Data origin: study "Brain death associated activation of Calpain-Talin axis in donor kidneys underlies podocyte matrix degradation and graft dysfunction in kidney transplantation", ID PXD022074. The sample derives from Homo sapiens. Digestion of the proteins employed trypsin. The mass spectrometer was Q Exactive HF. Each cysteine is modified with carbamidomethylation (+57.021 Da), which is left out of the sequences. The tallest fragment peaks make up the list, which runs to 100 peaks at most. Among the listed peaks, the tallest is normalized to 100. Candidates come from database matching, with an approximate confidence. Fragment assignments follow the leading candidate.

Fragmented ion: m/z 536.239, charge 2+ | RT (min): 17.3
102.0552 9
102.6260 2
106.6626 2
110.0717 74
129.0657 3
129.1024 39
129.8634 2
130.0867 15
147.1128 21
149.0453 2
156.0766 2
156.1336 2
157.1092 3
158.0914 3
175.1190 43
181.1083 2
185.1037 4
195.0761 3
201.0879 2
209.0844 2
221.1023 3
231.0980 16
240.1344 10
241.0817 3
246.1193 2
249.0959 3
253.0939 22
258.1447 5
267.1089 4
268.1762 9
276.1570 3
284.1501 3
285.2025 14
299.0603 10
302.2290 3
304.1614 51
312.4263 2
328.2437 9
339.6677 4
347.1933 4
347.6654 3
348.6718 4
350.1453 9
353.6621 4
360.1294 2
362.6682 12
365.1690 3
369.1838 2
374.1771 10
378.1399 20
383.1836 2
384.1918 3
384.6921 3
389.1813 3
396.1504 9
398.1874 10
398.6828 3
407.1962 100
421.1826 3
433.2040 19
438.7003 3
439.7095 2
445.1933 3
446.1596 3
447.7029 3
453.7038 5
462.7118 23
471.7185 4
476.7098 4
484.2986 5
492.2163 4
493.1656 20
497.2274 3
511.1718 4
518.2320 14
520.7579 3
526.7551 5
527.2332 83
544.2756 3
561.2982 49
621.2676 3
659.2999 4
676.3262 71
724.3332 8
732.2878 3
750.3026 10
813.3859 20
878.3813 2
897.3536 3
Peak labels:
a_1: 102.0552
imm. H: 110.0717
y_1-18: 157.1092
y_1-17: 158.0914
y_1: 175.1190
a_2: 231.0980
int. KE-18: 240.1344
b_2-18: 241.0817
int. EH-18: 249.0959
int. HD: 253.0939
int. KE: 258.1447
int. EH: 267.1089
y_2: 304.1614
b_3-18: 378.1399
b_3: 396.1504
y_6-18^2+: 398.1874
y_6-17^2+: 398.6828
y_6^2+: 407.1962
y_3: 433.2040
y_7-18^2+: 462.7118
y_7^2+: 471.7185
b_4-18: 493.1656
prec-18^2+: 527.2332
y_4-17: 544.2756
y_4: 561.2982
b_5-18: 621.2676
y_5-17: 659.2999
y_5: 676.3262
b_6-18: 750.3026
y_6: 813.3859
b_7: 897.3536
Likeliest peptide: EEHDKEER 0.99
Mods: none | Matched intensity: 69% | Bonds covered: 7 of 7 | From protein: Epsin-1 (EPN1, Q9Y6I3) | Protein's organism: Homo sapiens | Precursor neutral mass: 1070.463 Da